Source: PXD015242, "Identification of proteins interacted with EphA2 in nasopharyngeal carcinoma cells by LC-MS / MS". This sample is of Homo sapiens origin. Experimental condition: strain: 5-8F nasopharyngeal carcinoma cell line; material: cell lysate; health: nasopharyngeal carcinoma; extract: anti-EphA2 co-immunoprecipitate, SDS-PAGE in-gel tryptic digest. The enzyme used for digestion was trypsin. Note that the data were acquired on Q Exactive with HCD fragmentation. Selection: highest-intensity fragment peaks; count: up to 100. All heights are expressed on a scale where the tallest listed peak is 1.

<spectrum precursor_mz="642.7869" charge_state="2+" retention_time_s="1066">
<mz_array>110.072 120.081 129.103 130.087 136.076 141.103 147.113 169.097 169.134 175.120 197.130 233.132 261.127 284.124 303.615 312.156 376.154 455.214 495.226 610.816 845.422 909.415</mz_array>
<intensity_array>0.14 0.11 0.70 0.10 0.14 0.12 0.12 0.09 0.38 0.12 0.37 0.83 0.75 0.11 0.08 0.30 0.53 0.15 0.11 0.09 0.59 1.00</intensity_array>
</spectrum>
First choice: M[Oxidation]LDPGLM[Oxidation]TC[Carbamidomethyl]SK
How sure: very likely, 90%
Elemental formula: C51H89N13O19S3
Theoretical neutral mass: 1283.5560 Da
Precursor error: +2.5 ppm
Matched intensity: 80%
Bonds covered: 4 of 10
Protein's organism: Homo sapiens
Measured neutral mass: 1283.559 Da
Stretches of unproven order: M1-L2, P4-M7, T8-S10
Fragment ions:
| m/z | ion |
|---|---|
| 129.103 | y(1)-H2O |
| 130.087 | y(1)-NH3 |
| 147.113 | y(1) |
| 197.130 | b(2)-CH4SO |
| 233.132 | a(2) |
| 261.127 | b(2) |
| 312.156 | b(3)-CH4SO |
| 376.154 | b(3) |
| 455.214 | y(8)++ |
| 495.226 | y(4) |
| 845.422 | y(8)-CH4SO |
| 909.415 | y(8) |